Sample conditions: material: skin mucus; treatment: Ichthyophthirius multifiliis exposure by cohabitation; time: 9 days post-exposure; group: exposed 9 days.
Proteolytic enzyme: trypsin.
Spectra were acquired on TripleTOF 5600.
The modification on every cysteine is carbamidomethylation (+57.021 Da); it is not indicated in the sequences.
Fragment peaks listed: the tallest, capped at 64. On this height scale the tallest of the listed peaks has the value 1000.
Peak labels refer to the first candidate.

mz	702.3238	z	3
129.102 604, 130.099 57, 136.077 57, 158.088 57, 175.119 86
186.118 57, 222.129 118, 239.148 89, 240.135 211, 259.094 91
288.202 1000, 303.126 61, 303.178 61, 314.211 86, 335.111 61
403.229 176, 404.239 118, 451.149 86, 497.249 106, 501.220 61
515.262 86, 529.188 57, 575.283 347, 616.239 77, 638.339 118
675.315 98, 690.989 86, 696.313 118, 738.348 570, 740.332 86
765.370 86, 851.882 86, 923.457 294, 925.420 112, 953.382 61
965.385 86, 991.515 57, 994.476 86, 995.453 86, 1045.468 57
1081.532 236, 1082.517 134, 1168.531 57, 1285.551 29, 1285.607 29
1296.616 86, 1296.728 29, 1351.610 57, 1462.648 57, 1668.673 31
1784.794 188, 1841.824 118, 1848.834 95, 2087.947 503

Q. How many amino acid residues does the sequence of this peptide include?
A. The peptide has 18 residues.

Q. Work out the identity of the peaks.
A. y1 +R 175.119, y2 +L 288.202, y3 +D 403.229, y5 +GD 575.283, y6 +Y 738.348, y8 +GK 923.457, y9 +A 994.476, y10 +S 1081.532, y12 +QS 1296.616, y16 1848.834, b15++ 851.882, b2-H2O 239.148, b2-NH3 240.135, b4-H2O 515.262, b12-H2O++ 675.315, parent-H2O+++ 696.313, EE internal 259.094, YGDD internal 451.149, imm(Y) 136.077

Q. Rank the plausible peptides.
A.
  QKFEEM(ox)QSSAGKYGDDLR (near certain)

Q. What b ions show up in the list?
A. b15.

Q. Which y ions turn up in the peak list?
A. y1, y2, y3, y5, y6, y8, y9, y10, y12 and y16.

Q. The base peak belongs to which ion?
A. m/z 288.202 is assigned as y2, that is, the last 2 residues (LR), charge 1+.

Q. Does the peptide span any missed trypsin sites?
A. missed=2; after K2 and K12.